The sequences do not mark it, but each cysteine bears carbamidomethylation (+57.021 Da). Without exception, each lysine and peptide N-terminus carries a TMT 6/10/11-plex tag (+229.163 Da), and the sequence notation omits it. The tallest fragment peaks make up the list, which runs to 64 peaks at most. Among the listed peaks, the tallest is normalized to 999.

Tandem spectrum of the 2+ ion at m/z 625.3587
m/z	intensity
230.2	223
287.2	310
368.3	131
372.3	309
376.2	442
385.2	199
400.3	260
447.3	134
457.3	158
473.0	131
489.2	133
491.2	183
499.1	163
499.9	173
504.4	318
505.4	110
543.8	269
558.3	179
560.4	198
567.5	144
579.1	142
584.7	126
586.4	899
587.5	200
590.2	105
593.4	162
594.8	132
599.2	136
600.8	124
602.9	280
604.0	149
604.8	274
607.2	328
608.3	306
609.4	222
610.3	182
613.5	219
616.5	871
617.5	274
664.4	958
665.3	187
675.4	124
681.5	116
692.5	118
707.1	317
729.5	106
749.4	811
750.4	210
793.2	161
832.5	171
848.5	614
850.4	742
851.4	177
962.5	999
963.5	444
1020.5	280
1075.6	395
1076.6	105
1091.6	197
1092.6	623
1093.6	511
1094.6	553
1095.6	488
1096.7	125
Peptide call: GIGEYVNIR
Estimated confidence: 0.99
Mods: only the fixed ones
Chemical formula: C53[13C]4H93N14[15N]O16
Error: -0.1 ppm
Share of listed intensity explained: 47%
Cleavages seen: 8 of 8
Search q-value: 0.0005
From protein: Pre-mRNA-splicing factor ATP-dependent RNA helicase PRP16 (DHX38, Q92620)
Location: 1086-1094
Measured neutral mass: 1248.703 Da
Ion assignments:
- 287.2: b1
- 372.3: a2
- 385.2: y3-NH3
- 400.3: b2
- 457.3: b3
- 586.4: b4
- 587.5: b4 iso1
- 616.5: precursor-H2O^2
- 664.4: y5
- 665.3: y5 iso1
- 749.4: b5
- 750.4: b5 iso1
- 848.5: b6
- 850.4: y7
- 851.4: y7 iso1
- 962.5: b7
- 963.5: y8
- 1075.6: b8
- 1076.6: b8 iso1

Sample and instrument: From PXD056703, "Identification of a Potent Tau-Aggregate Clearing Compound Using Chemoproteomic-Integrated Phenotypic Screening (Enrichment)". The origin of the sample is Homo sapiens. The sample: strain: SH-SY5Y; material: cell lysate; extract: streptavidin enrichment of probe-labelled proteins. Protease: trypsin. MS/MS on Orbitrap Fusion Lumos, fragmentation by CID. Expect fragment mass errors of up to 0.5 m/z.